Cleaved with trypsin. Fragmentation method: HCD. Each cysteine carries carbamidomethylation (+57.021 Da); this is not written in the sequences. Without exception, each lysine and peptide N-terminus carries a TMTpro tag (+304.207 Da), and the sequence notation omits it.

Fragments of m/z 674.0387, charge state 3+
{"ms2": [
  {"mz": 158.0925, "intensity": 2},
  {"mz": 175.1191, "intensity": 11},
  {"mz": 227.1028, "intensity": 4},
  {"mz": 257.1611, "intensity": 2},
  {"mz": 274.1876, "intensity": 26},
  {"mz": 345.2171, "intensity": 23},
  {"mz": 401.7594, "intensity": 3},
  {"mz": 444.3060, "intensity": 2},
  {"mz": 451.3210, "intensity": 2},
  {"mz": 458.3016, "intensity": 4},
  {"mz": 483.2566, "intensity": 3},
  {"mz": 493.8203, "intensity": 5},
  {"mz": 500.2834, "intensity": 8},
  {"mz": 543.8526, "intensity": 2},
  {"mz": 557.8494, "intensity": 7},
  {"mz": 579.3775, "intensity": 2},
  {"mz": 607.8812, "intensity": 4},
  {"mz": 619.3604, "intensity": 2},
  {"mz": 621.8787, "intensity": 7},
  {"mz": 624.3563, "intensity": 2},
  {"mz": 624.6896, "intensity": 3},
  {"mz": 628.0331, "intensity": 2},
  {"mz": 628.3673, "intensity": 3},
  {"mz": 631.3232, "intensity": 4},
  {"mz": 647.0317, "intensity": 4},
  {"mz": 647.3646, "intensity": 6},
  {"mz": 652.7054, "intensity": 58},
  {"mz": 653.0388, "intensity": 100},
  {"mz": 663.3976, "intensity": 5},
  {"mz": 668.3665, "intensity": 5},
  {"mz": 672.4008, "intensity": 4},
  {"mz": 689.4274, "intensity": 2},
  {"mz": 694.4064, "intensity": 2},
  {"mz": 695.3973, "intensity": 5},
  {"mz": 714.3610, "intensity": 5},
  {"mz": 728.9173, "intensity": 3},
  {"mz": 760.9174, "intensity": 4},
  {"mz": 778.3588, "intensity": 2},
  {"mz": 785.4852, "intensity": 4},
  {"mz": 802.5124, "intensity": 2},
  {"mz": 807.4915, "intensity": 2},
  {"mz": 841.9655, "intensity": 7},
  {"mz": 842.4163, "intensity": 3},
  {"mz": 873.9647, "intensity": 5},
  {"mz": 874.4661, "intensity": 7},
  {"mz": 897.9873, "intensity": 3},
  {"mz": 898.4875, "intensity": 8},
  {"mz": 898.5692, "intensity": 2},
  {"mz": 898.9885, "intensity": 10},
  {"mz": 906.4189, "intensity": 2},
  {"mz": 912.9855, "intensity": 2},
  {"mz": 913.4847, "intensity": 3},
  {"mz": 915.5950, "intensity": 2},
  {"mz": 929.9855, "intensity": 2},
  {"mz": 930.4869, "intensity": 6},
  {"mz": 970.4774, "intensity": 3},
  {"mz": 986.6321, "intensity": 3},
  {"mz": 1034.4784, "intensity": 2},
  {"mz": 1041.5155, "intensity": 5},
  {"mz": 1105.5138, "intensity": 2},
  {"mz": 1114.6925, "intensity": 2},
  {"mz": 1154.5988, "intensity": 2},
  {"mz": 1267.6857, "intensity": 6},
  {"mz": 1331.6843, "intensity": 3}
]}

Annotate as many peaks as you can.
mz,ion
175.1191,y1
274.1876,y2
500.2834,y4
631.3232,y5
778.3588,y6
906.4189,y7
1034.4784,y8
1105.5138,y9
1331.6843,y11
689.4274,b3
345.2171,b3 2+
802.5124,b4
401.7594,b4 2+
915.5950,b5
458.3016,b5 2+
986.6321,b6
493.8203,b6 2+
1114.6925,b7
557.8494,b7 2+
621.8787,b8 2+
695.3973,b9 2+
760.9174,b10 2+
873.9647,b12 2+
158.0925,y1-NH3
257.1611,y2-NH3
483.2566,y4-NH3
714.3610,y6-CH4SO
842.4163,y7-CH4SO
970.4774,y8-CH4SO
1041.5155,y9-CH4SO
1154.5988,y10-CH4SO
1267.6857,y11-CH4SO
672.4008,b3-NH3
785.4852,b4-NH3
898.5692,b5-NH3
652.7054,parent-CH4SO 3+
668.3665,parent-NH3 3+
653.0388,parent-CH4SO 3+ M+1
874.4661,b12 2+ M+1

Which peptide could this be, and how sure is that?
RLDLIAQQM[Oxidation]MPEVR (almost certain)

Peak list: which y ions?
y1, y2, y4, y5, y6, y7, y8, y9 and y11.